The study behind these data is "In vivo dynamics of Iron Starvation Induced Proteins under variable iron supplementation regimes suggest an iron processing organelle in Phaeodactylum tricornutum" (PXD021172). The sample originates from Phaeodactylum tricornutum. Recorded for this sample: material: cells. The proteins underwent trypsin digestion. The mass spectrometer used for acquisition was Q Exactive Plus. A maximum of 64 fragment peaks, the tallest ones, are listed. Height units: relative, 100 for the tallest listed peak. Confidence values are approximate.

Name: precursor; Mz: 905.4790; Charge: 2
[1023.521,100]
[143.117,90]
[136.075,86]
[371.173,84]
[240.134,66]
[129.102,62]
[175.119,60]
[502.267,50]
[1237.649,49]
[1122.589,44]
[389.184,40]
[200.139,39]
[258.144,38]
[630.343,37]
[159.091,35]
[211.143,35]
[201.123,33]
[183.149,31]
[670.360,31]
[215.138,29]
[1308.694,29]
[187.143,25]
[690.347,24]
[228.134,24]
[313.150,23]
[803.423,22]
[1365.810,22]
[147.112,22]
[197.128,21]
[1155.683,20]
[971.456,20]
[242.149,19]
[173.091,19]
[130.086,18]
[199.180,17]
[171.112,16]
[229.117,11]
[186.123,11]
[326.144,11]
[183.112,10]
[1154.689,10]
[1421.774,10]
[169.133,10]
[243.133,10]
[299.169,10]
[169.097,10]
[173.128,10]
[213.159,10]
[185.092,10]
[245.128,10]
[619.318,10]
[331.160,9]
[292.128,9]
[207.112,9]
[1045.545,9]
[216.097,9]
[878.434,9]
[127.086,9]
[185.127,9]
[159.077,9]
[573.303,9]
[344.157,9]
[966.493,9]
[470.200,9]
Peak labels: y1 (175.12), y6 (619.32), y7 (690.35), y8 (803.42), y9 (966.49), y10 (1023.52), y11 (1122.59), b1 (171.11), b2 (258.14), b2-H2O (240.13), b6-H2O (670.36), a1 (143.12), int(TATG) (331.16), int(ATGN) (344.16), immonium Y (136.08)
Potential peptides:
1) (cam)-ISM(ox)LAVVGYIATATGNR: 80%